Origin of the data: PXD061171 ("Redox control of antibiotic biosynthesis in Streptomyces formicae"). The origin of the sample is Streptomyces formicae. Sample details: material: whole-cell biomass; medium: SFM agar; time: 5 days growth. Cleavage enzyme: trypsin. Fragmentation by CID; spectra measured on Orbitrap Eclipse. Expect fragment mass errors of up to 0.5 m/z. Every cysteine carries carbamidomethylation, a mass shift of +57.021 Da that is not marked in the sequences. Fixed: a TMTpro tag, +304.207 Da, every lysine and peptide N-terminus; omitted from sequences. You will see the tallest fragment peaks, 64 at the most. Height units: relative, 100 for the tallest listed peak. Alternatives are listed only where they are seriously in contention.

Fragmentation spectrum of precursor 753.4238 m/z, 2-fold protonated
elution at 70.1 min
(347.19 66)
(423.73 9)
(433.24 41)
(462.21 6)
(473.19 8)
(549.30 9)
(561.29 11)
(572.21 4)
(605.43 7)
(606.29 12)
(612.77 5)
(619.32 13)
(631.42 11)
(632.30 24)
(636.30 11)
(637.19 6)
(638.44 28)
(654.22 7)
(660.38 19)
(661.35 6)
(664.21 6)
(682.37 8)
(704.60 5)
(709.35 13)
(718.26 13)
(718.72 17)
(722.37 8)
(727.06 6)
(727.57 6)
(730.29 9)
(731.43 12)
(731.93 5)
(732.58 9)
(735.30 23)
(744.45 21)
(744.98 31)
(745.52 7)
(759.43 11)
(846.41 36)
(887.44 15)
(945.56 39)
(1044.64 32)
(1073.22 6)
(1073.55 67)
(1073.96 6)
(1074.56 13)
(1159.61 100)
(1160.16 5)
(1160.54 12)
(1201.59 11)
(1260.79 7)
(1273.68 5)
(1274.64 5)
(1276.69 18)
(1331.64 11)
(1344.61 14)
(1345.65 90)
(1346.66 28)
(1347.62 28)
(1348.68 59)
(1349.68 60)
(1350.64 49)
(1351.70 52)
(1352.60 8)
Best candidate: QWQVVVDTAR
Confidence: 99%
Mods: only the fixed ones | Elemental formula: C61[13C]7H109N17[15N]2O19 | Precursor error: +0.5 ppm | Explained intensity: 40% | Cleavages seen: 9 of 9 | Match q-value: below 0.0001 | Organism: Streptomyces formicae | Order not shown by the fragments: none
Labelled peaks: y3 = 347.19, y4 = 462.21, y5 = 561.29, y6 = 660.38, y7 = 759.43, y8 = 887.44, y9 = 1073.55, b1 = 433.24, b2 = 619.32, b4 = 846.41, b5 = 945.56, b6 = 1044.64, b7 = 1159.61, b8 = 1260.79, b9 = 1331.64, b3-NH3 = 730.29, parent-H2O²⁺ = 744.45, y6+i = 661.35